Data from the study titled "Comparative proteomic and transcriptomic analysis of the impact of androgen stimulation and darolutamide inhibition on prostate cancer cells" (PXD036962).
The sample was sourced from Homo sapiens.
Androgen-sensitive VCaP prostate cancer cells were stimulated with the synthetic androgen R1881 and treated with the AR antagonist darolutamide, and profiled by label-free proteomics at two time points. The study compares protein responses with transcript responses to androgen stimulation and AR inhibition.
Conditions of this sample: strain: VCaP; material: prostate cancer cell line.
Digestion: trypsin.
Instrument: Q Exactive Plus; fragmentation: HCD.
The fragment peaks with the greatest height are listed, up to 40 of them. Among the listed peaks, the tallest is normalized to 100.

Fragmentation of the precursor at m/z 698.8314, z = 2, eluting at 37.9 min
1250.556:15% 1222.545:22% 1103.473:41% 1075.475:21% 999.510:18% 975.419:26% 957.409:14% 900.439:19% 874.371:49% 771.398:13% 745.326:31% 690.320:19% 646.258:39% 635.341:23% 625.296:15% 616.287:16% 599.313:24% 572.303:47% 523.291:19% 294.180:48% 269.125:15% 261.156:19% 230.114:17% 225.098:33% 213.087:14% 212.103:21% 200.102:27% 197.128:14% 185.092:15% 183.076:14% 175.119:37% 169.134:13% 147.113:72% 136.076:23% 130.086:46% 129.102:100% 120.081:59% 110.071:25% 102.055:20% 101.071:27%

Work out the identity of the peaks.
147.113 (y1 +K), 294.180 (y2 +F), 523.291 (y4 +TQ), 646.258 (b5), 745.326 (b6 +V), 874.371 (b7 +E), 975.419 (b8 +T), 1103.473 (b9 +Q), 1250.556 (b10 +F), 129.102 (y1-H2O), 130.086 (y1-NH3), 1222.545 (y10-H2O), 957.409 (b8-H2O), 1075.475 (a9), 690.320 (parent-NH3(2+)), 212.103 (internal TQ-H2O), 230.114 (internal TQ), 101.071 (imm(Q)), 102.055 (imm(E)), 120.081 (imm(F))

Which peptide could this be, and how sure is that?
RDMNEVETQFK - confident, 99%

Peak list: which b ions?
b5, b6, b7, b8, b9 and b10.